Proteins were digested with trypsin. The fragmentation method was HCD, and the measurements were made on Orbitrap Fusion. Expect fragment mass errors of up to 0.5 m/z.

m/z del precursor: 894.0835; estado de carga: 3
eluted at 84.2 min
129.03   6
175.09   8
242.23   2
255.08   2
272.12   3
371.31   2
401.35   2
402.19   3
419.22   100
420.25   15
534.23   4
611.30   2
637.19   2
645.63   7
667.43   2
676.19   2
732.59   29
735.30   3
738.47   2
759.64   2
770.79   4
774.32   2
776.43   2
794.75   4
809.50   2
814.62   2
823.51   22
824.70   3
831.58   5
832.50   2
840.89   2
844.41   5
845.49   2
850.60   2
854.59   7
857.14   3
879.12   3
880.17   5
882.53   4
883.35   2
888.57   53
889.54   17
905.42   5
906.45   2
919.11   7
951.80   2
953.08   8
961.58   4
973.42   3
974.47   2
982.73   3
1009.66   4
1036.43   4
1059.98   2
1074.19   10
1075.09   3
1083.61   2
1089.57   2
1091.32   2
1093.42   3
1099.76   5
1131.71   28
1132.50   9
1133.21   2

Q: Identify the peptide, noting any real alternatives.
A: WLADSRDEMTGERLDELEDPFR
Estimated probability: 99%

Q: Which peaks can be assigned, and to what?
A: [(419.22, "y3"), (888.57, "b15++"), (732.59, "y18+++"), (1131.71, "b19++"), (420.25, "y3 iso1"), (1074.19, "b18++"), (175.09, "y1"), (953.08, "b16++"), (854.59, "y14++"), (919.11, "y15++"), (844.41, "b7"), (905.42, "y7"), (534.23, "y4"), (1009.66, "b17++"), (402.19, "y3-NH3"), (272.12, "a2"), (973.42, "b8"), (371.31, "b3"), (774.32, "b13++"), (906.45, "y7 iso1"), (845.49, "b7 iso1"), (776.43, "y6"), (974.47, "b8 iso1")]

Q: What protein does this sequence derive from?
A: Succinate dehydrogenase iron-sulfur subunit (HKX05_14785, A0A147IQR1, Sphingomonas sanguinis), residues 202 to 223 (other genes whose proteins hold it: 1).

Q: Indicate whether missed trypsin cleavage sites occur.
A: Total missed: 2 (after R6 and R13).

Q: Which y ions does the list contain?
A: y1, y3, y4, y6, y7, y14, y15 and y18.